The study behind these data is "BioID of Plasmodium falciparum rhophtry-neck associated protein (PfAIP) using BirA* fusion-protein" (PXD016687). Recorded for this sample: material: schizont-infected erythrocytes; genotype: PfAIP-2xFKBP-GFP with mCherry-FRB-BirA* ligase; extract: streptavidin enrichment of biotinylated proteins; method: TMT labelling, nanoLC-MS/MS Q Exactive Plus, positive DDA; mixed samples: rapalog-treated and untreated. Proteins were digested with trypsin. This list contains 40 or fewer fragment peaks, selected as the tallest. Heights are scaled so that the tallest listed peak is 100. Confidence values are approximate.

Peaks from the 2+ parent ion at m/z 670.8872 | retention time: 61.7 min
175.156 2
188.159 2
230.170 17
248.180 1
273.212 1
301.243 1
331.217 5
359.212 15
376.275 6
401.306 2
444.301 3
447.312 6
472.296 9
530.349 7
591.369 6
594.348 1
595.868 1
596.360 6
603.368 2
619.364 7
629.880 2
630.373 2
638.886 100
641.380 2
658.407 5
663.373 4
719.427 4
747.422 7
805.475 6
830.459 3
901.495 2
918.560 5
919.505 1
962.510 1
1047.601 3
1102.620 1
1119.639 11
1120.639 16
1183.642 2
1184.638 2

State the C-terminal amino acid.
Residue: lysine (K).

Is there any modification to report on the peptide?
Yes. To report: a TMT 6/10/11-plex tag on the N-terminus, oxidation on M5 and a TMT 6/10/11-plex tag on K7.

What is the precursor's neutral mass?
The neutral mass is 1339.760 Da, from (m/z − 1.00728) × 2.

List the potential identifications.
(tmt)-ELFQM(ox)AK(tmt) (confidence 99%)

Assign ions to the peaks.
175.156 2 unassigned
188.159 2 unassigned
230.170 17 tag ion
248.180 1 unassigned
273.212 1 unassigned
301.243 1 unassigned
331.217 5 a1
359.212 15 b1
376.275 6 y1
401.306 2 unassigned
444.301 3 a2
447.312 6 y2
472.296 9 b2
530.349 7 y3-CH4SO
591.369 6 a3
594.348 1 y3
595.868 1 unassigned
596.360 6 unassigned
603.368 2 unassigned
619.364 7 b3
629.880 2 unassigned
630.373 2 unassigned
638.886 100 precursor-CH4SO(2+)
641.380 2 unassigned
658.407 5 y4-CH4SO
663.373 4 unassigned
719.427 4 a4
747.422 7 b4
805.475 6 y5-CH4SO
830.459 3 b5-CH4SO
901.495 2 b6-CH4SO
918.560 5 y6-CH4SO
919.505 1 unassigned
962.510 1 unassigned
1047.601 3 unassigned
1102.620 1 unassigned
1119.639 11 unassigned
1120.639 16 unassigned
1183.642 2 unassigned
1184.638 2 unassigned

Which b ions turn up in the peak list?
b1, b2, b3 and b4.

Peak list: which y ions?
y1, y2 and y3.